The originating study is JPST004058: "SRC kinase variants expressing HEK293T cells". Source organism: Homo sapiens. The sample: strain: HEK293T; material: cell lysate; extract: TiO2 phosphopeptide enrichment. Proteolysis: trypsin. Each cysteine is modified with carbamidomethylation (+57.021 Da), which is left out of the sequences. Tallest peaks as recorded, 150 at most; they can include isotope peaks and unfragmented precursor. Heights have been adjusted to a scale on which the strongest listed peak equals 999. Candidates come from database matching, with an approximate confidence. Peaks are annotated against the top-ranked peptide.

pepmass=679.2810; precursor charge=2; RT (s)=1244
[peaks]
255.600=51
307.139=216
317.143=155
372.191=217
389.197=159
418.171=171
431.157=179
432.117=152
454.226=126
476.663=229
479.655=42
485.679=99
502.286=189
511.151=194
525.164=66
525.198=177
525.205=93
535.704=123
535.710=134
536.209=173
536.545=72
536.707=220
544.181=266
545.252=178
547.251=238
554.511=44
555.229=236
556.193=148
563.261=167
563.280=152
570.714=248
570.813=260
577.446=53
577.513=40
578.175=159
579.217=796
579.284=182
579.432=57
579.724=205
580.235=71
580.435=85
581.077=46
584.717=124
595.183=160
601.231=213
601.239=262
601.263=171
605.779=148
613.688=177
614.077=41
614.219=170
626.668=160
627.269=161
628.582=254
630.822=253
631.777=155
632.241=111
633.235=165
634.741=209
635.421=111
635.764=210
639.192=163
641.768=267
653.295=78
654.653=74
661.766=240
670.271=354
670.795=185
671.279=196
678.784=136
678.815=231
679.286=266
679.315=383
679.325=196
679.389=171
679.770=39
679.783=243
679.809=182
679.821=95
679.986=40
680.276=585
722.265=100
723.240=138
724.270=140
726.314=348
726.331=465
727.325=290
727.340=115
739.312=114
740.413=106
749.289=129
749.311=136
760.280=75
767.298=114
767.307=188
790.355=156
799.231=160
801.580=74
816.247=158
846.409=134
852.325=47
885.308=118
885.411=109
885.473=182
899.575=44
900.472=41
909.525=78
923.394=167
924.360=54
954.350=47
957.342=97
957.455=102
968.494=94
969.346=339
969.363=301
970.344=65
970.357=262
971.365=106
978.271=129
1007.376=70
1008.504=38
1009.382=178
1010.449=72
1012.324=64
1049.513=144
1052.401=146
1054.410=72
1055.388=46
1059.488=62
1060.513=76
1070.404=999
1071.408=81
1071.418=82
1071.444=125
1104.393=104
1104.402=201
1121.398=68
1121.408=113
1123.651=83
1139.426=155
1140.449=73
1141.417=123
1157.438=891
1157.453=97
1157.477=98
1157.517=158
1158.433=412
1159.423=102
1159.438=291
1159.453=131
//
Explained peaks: y2 (307.139), b4 (389.197), y3-NH3 (418.171), internal-STY[Phospho] (432.117), y6-NH3²⁺ (476.663), y7²⁺ (535.704), y4-H2O (545.252), y4 (563.261), y8-NH3²⁺ (570.714), y8²⁺ (579.217), y8²⁺ iso1 (579.724), internal-STY[Phospho]Y (595.183), b5-H2O (614.219), b5 (632.241), y9²⁺ (635.764), precursor-H2O²⁺ (670.271), y5 (726.331), y5 iso1 (727.340), y6 (969.346), y6 iso1 (970.344), y6 iso1 (970.357), y6 iso2 (971.365), y7-H2O (1052.401), y7 (1070.404), y7 iso1 (1071.408), y8-H2O (1139.426), y8 (1157.438)
Best match: SLSTY[Phospho]YQQCK (0.99)
Modifications: phosphorylation on Y5; Chemical formula: C55H85N14O22PS; Precursor error: +3.9 ppm; Observed mass: 1356.547 Da